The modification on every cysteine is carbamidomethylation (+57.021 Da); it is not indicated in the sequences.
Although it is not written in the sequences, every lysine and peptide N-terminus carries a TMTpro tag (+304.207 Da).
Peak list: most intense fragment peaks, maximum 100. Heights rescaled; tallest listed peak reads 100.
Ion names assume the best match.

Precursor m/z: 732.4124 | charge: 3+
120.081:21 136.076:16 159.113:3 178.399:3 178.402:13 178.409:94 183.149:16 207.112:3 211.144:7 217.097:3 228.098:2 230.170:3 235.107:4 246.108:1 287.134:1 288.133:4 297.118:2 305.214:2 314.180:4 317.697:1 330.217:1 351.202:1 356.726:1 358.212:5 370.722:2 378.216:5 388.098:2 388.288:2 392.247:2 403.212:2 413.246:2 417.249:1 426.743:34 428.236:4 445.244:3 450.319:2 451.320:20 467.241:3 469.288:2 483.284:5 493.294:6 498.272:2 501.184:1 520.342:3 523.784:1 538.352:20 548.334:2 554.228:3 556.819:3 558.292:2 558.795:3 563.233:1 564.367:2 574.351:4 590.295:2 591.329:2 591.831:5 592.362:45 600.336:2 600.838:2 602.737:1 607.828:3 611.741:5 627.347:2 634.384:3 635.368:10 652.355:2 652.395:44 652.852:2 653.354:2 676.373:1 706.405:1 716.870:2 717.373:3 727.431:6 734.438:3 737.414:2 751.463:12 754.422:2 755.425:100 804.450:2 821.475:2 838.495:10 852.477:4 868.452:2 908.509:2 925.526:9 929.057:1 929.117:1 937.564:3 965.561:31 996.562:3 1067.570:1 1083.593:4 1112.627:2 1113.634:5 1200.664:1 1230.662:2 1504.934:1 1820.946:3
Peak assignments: y1+ +K = 451.320, y2+ +S = 538.352, y3+ +N = 652.395, y4+ +V = 751.463, y5+ +S = 838.495, y6+ +S = 925.526, y7+ +A = 996.562, y8+ +S = 1083.593, y9+ +F = 1230.662, b1+ +S = 392.247, b2+ +T = 493.294, b3+ +V = 592.362, b4+ +Y = 755.425, b5+ +P = 852.477, b6+ +I = 965.561, b7+ +F = 1112.627, y2-H2O+ = 520.342, y3-H2O+ = 634.384, y3-NH3+ = 635.368, y3-H2O++ = 317.697, y4-NH3+ = 734.438, y5-NH3+ = 821.475, y6-NH3+ = 908.509, b3-H2O+ = 574.351, b4-H2O+ = 737.414, a3+ = 564.367, a4+ = 727.431, a6+ = 937.564, internal-PI-CO = 183.149, internal-FS-CO = 207.112, internal-PI = 211.144, internal-FS-H2O = 217.097, internal-SAS-H2O = 228.098, internal-FS = 235.107, internal-SAS = 246.108, internal-PIF = 358.212, internal-PIFS = 445.244, imm F = 120.081, imm Y = 136.076, cleaved tag = 305.214
Best match: STVYPIFSASSVNSK (confidence 99%)
Modifications: only the fixed ones
Formula: C87[13C]14H161N19[15N]4O30
Calculated monoisotopic mass: 2194.2131 Da
Precursor mass error: +1.0 ppm
Matched intensity: 62%
Backbone bonds with an ion: 14 of 14
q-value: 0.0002
From protein: N-acetyltransferase ESCO2 (ESCO2, Q56NI9)
Residues: 323-337
Measured neutral mass: 2194.215 Da

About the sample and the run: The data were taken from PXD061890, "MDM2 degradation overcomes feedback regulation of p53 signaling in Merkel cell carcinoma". Taxon: Homo sapiens. The digesting enzyme was trypsin. For these measurements the instrument was Orbitrap Fusion Lumos and fragmentation was done by HCD.